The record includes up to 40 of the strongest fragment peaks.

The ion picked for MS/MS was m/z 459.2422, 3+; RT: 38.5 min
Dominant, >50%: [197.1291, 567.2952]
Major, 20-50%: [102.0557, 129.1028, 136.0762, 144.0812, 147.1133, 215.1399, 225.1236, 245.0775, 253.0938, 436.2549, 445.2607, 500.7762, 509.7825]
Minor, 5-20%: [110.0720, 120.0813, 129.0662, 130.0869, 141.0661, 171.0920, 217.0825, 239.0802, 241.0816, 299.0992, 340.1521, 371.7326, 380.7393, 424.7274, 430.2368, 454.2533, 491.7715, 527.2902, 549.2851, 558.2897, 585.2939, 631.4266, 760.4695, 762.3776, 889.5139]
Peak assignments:
ion	m/z
y9++	567.2952
y1-H2O	129.1028
y8-H2O++	500.7762
y8++	509.7825
y1	147.1133
y7++	445.2607
internal DE	245.0775
b2-H2O	225.1236
y7-H2O++	436.2549
a2	215.1399
a1	102.0557
y9-H2O++	558.2897
internal ES	217.0825
y1-NH3	130.0869
y5	631.4266
y6	760.4695
y7	889.5139
y6-H2O++	371.7326
y6++	380.7393
b3-H2O	340.1521
Best hit: ELDEEESIRKK
Match confidence: 99%
PTMs: none
Monoisotopic mass: 1374.6991 Da
Mass error: +4.1 ppm
Share of listed intensity explained: 58%
Source protein: KIF-binding protein (KIFBP, Q96EK5)
Residues: 351-361
Taxon: Homo sapiens

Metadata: Sampled organism(s): Homo sapiens. The sample: material: colorectal tissue, microdissected cells (FFPE); clinical group: adenoma. Digestion: trypsin. The experiment used HCD for fragmentation.